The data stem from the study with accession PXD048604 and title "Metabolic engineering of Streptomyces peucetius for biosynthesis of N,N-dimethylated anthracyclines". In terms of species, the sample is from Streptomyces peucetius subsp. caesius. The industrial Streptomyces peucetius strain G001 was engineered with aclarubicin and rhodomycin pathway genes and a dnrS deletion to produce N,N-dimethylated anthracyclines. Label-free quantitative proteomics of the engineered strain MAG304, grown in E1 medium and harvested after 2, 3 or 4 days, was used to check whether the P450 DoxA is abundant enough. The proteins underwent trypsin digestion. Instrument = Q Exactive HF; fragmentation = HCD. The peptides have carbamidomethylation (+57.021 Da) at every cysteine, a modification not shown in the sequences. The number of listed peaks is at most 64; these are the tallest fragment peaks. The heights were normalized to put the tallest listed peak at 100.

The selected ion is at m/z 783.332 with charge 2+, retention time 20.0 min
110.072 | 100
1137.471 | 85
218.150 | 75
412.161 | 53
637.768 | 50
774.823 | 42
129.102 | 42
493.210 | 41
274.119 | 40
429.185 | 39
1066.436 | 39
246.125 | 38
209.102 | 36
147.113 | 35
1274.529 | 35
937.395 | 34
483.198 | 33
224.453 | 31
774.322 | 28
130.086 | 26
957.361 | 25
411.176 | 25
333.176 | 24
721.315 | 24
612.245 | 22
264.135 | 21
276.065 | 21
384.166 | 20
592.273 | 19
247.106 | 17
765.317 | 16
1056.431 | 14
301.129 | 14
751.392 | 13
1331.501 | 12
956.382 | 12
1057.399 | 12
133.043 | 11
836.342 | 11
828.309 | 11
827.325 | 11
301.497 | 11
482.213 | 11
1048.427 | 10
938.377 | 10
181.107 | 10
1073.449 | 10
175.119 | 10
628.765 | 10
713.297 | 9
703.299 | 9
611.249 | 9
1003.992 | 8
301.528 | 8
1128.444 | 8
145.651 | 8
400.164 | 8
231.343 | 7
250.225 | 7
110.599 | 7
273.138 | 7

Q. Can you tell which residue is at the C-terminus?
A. Lysine, symbol K.

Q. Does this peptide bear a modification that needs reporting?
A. Yes. On the peptide: deamidation on N11.

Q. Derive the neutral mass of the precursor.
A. It comes to 1564.649 Da, via (m/z − 1.00728) × 2.

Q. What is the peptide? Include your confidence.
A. QYHAETDEVCN(+0.98)AK - almost certain, 99%

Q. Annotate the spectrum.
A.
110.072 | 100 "imm(H)"
1137.471 | 85 "y10"
218.150 | 75 "y2"
412.161 | 53 "b3-NH3"
637.768 | 50 "y11²⁺"
774.823 | 42 "precursor-NH3²⁺"
129.102 | 42 "y1-H2O"
493.210 | 41 "y4"
274.119 | 40 "b2-H2O"
429.185 | 39 "b3"
1066.436 | 39 "y9"
246.125 | 38 "unassigned"
209.102 | 36 "HA internal"
147.113 | 35 "y1"
1274.529 | 35 "y11"
937.395 | 34 "y8"
483.198 | 33 "b4-NH3"
224.453 | 31 "unassigned"
774.322 | 28 "precursor-H2O²⁺"
130.086 | 26 "y1-NH3"
957.361 | 25 "b8-NH3"
411.176 | 25 "b3-H2O"
333.176 | 24 "y3"
721.315 | 24 "y6"
612.245 | 22 "b5-NH3"
264.135 | 21 "a2"
276.065 | 21 "CN(+0.98) internal"
384.166 | 20 "unassigned"
592.273 | 19 "y5"
247.106 | 17 "unassigned"
765.317 | 16 "unassigned"
1056.431 | 14 "b9-NH3"
301.129 | 14 "YH internal"
751.392 | 13 "unassigned"
1331.501 | 12 "unassigned"
956.382 | 12 "b8-H2O"
1057.399 | 12 "unassigned"
133.043 | 11 "imm(C(cam))"
836.342 | 11 "y7"
828.309 | 11 "b7-NH3"
827.325 | 11 "b7-H2O"
301.497 | 11 "unassigned"
482.213 | 11 "b4-H2O"
1048.427 | 10 "y9-H2O"
938.377 | 10 "unassigned"
181.107 | 10 "HA-CO internal"
1073.449 | 10 "b9"
175.119 | 10 "unassigned"
628.765 | 10 "y11-H2O²⁺"
713.297 | 9 "b6-NH3"
703.299 | 9 "y6-H2O"
611.249 | 9 "b5-H2O"
1003.992 | 8 "unassigned"
301.528 | 8 "unassigned"
1128.444 | 8 "unassigned"
145.651 | 8 "unassigned"
400.164 | 8 "unassigned"
231.343 | 7 "unassigned"
250.225 | 7 "unassigned"
110.599 | 7 "unassigned"
273.138 | 7 "unassigned"

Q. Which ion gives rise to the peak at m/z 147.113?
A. The peak at m/z 147.113 is assigned to y1, which represents the last residue (K), charge 1+.

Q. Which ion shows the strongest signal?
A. The peak at m/z 110.072 is the ion imm(H), which here means the immonium ion of histidine.

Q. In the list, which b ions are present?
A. b3 and b9.

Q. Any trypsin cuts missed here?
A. No missed cleavages.